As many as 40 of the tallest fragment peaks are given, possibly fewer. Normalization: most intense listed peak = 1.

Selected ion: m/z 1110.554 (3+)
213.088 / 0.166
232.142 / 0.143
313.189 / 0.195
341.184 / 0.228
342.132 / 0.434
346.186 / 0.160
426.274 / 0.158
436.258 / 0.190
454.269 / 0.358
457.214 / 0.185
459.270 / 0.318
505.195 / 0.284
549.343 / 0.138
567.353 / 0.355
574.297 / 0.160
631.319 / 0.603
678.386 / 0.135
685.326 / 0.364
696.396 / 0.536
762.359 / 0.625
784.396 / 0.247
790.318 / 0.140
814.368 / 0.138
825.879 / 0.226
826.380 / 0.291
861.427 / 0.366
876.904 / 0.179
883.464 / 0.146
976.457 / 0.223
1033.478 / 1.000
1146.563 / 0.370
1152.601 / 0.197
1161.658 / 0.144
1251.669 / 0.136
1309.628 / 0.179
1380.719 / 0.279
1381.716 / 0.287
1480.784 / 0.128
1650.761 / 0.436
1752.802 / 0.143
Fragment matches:
y2 +GR: 232.142
y3 +N: 346.186
y4 +L: 459.270
y5 +D: 574.297
y6 +G: 631.319
y7 +M: 762.359
y8 +V: 861.427
y9 +D: 976.457
y10 +G: 1033.478
y11 +L: 1146.563
y12 +Y: 1309.628
y15 +PDE: 1650.761
y15 2+: 825.879
b4: 341.184
b5 +L: 454.269
b6 +L: 567.353
b7 +E: 696.396
b11: 1152.601
b12 +V: 1251.669
b13 +E: 1380.719
b5-H2O: 436.258
b6-H2O: 549.343
b7-H2O: 678.386
a4: 313.189
a5: 426.274
internal-PD: 213.088
internal-PDE: 342.132
internal-PIMD: 457.214
internal-PDEY: 505.195
internal-PIMDVE: 685.326
y15 2+ iso1: 826.380
b13 iso1: 1381.716
Match: SGPVLLEPIMDVEVVTPDEYLGDVMGDLNGR - confident, 99%
Modified residues: none | Share of listed intensity explained: 88% | Protein: Elongation factor G (fusA, Q72CI3) | Location: 596-626 | Measured neutral mass: 3328.640 Da

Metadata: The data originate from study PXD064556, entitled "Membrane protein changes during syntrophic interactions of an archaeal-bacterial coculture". Species in the dataset: Nitratidesulfovibrio vulgaris str. Hildenborough and Methanococcus maripaludis S2. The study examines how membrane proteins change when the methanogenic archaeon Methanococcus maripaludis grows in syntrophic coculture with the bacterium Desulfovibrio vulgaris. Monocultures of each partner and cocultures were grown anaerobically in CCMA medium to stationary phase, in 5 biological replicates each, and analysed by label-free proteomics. Conditions of this sample: material: whole cells; medium: CCMA medium, anaerobic, 37 °C; time: stationary phase. Proteolysis was carried out with trypsin. Fragmentation was carried out by HCD, with Orbitrap Exploris 480 as the instrument.